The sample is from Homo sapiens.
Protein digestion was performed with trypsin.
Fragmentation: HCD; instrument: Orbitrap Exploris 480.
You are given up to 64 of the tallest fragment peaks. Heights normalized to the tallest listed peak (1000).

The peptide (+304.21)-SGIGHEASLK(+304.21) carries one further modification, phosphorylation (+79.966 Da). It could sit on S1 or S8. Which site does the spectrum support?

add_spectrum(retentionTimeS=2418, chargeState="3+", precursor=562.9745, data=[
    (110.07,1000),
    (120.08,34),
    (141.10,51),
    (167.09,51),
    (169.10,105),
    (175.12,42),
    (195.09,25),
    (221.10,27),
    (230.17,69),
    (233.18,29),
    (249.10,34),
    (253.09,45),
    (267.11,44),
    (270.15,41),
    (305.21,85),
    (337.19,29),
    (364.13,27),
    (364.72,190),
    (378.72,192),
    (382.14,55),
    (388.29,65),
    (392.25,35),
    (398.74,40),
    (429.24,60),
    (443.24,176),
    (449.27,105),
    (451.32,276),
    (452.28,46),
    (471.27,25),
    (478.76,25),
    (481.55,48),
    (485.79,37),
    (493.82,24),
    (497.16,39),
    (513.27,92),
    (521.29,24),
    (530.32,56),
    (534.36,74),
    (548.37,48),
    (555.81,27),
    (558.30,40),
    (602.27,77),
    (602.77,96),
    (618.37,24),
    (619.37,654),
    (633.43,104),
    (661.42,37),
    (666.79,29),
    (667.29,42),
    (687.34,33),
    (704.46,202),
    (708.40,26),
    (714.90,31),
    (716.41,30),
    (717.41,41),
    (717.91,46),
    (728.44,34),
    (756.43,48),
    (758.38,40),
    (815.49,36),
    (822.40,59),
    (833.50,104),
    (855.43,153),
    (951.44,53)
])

The modification resides on S8; written in full, (+304.21)-SGIGHEAS(+79.97)LK(+304.21). It is S8, and not S1, that fits b_5²⁺ at 378.72, b_6²⁺ at 443.24 and b_4 at 619.37.

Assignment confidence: 0.99
Assignments: 110.07 (H immonium), 167.09 (int. GH-CO), 195.09 (int. GH), 249.10 (int. HE-H2O), 267.11 (int. HE), 305.21 (tag ion), 378.72 (b_5²⁺), 392.25 (b_1), 443.24 (b_6²⁺), 449.27 (b_2), 451.32 (y_1), 478.76 (b_7²⁺), 485.79 (y_6-H3PO4²⁺), 513.27 (b_8-H3PO4²⁺), 530.32 (p-H3PO4³⁺), 534.36 (a_3), 619.37 (b_4), 633.43 (y_3-H3PO4), 704.46 (y_4-H3PO4), 728.44 (a_5), 756.43 (b_5), 833.50 (y_5-H3PO4)